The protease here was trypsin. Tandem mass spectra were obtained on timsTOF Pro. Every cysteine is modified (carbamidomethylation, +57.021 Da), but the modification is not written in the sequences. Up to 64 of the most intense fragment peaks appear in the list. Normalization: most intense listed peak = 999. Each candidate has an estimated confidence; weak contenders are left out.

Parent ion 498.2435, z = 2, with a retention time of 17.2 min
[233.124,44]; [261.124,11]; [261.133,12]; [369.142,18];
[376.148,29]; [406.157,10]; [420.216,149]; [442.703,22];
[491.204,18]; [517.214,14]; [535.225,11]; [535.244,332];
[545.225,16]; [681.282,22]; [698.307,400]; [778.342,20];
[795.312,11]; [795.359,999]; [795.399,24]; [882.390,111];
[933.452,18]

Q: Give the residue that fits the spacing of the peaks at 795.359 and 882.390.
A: Gap 87.031: serine (S), residue mass 87.032.

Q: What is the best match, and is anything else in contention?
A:
1. ISPYDSSAR (prob. 0.99)

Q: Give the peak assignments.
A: [(261.124, "internal PY"), (376.148, "internal PYD"), (420.216, "y4"), (535.244, "y5"), (681.282, "y6-NH3"), (698.307, "y6"), (795.359, "y7"), (882.390, "y8")]

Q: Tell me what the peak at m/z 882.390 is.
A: The peak at m/z 882.390 comes from y8, that is, the last 8 residues (SPYDSSAR), charge 1+.

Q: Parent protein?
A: Peptide chain release factor 2 (prfB, B8GWM3), residues 199 to 207.

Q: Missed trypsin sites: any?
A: It has none.